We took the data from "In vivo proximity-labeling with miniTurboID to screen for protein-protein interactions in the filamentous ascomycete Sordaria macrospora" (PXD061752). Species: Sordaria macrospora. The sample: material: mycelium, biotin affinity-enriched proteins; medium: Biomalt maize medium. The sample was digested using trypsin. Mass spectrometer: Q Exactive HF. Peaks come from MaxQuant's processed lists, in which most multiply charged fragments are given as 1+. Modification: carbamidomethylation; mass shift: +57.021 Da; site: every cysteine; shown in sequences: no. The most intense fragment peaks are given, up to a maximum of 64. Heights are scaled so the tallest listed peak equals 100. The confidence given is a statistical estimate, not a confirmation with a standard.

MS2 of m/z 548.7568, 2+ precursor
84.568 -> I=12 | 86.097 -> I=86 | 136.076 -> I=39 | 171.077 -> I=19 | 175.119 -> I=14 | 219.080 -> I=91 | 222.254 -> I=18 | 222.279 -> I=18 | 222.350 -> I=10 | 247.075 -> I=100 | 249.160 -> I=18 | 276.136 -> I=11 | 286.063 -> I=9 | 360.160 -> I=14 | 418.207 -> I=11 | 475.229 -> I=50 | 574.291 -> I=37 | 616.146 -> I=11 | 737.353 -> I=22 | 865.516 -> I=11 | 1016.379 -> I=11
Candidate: DMLYVGGGER (firm)
Theoretical neutral mass: 1095.5019 Da; Explained intensity: 76%; Cleavages seen: 6 of 9; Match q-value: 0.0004; From protein: Uncharacterized protein (SMACR_08935, A0A8S8ZPW9); Protein positions: 266-275; Organism: Sordaria macrospora; Observed mass: 1095.499 Da; Order not fixed by the main ion series: D1-M2, G7-E9
Identified fragments: 86.097 [imm(L/I)] | 136.076 [imm(Y)] | 175.119 [y1] | 219.080 [a2] | 247.075 [b2] | 360.160 [b3] | 418.207 [y4] | 475.229 [y5] | 574.291 [y6] | 737.353 [y7]